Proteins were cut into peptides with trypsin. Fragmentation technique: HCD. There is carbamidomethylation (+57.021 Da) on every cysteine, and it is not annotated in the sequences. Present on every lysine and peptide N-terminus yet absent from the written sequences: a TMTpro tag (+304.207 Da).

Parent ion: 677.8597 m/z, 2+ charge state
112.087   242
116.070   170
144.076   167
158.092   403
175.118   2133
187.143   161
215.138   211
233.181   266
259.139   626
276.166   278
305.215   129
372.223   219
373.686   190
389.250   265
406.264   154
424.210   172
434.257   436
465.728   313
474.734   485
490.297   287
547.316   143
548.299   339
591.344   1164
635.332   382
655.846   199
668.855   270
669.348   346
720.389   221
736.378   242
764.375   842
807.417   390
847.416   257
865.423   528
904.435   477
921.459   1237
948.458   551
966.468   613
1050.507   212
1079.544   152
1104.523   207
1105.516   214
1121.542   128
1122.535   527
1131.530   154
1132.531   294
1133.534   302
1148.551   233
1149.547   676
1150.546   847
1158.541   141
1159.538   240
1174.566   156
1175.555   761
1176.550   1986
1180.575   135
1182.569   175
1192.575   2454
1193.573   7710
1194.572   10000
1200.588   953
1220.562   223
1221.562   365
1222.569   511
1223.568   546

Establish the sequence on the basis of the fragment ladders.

The neutral mass is 1353.705 Da for the 2+ precursor at m/z 677.8597.

y series, C-terminal end first, starting from the mass of water plus a proton (19.018):
y1 175.118: +156.100 = R
y2 276.166: +101.048 = T
y3 389.250: +113.084 = L/I
y4 490.297: +101.047 = T
y5 591.344: +101.047 = T
y6 720.389: +129.045 = E
y7 807.417: +87.028 = S
y8 921.459: +114.042 = N
From: last y ion; to: whole peptide (MH+); difference: 433.25 = E with the terminal +304.21

b ladder as read from the N-terminus, with a proton (1.007) as the base:
b1 434.257: +433.250 = E with the terminal +304.21
b2 548.299: +114.042 = N
b3 635.332: +87.033 = S
b4 764.375: +129.043 = E
b5 865.423: +101.048 = T
b6 966.468: +101.045 = T
b7 1079.544: +113.076 = L/I
Remaining mass between the last b ion and MH+ - H2O: 257.16 = a gap (could be R + T, in either order)

With a calculated mass of 1353.706 Da, ENSETTLTR is the matched peptide. The mass differences alone cannot distinguish L from I.

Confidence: 0.99
Assigned peaks: y1 175.118; y2 276.166; y3 389.250; y4 490.297; y5 591.344; y6 720.389; y7 807.417; y8 921.459; b1 434.257; b2 548.299; b3 635.332; b4 764.375; b5 865.423; b6 966.468; b7 1079.544; y1-NH3 158.092; y2-NH3 259.139; y3-NH3 372.223; y8-NH3 904.435; b5-H2O 847.416; b6-H2O 948.458; a1 406.264; a4 736.378; parent-H2O++ 668.855; parent-NH3++ 669.348; imm. R-NH3 112.087; tag ion 305.215